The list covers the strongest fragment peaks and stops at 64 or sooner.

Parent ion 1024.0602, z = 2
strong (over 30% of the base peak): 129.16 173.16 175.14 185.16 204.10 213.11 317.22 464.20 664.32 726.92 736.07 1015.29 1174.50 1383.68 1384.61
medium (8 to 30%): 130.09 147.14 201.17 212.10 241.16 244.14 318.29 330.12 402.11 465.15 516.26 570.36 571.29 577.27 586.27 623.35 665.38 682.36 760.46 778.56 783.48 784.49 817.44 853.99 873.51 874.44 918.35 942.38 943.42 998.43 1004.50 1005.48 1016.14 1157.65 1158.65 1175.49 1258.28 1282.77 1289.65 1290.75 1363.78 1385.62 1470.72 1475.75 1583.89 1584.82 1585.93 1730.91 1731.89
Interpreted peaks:
m/z 129.16: y1-H2O
m/z 147.14: y1
m/z 185.16: a2
m/z 204.10: y2
m/z 213.11: b2
m/z 317.22: y3
m/z 464.20: y4
m/z 577.27: y5
m/z 664.32: y6
m/z 665.38: y6 iso1
m/z 682.36: y12²⁺
m/z 736.07: b13²⁺
m/z 874.44: y8-H2O
m/z 1015.29: p-H2O²⁺
m/z 1363.78: y12
m/z 1383.68: b12
m/z 1384.61: b12 iso1
m/z 1470.72: b13
m/z 1583.89: b14
m/z 1584.82: b14 iso1
m/z 1730.91: b15
Top hit: VIENLDSLRDLDSLFLGK
How sure: probable, 90%
PTMs: none
Chemical formula: C91H151N23O30
Monoisotopic mass: 2046.0997 Da
Precursor mass error: +3.0 ppm
Matched intensity: 43%
Bonds covered: 8 of 17
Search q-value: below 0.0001
Species: Xenopus laevis
Measured neutral mass: 2046.106 Da
Stretches of unproven order: V1-I2, E3-D6, S7-D12

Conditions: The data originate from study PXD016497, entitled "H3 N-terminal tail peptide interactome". The sample comes from Xenopus laevis. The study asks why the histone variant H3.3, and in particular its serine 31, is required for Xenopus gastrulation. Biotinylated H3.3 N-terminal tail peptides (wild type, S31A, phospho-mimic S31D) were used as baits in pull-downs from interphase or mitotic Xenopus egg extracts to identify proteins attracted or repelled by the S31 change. Sample details: material: egg extract; extract: biotinylated H3.3 N-terminal tail peptide pull-down, streptavidin beads. The proteins were cleaved with trypsin. Spectra were recorded on Orbitrap Fusion using HCD fragmentation. Fragment m/z values are accurate only to about 0.5.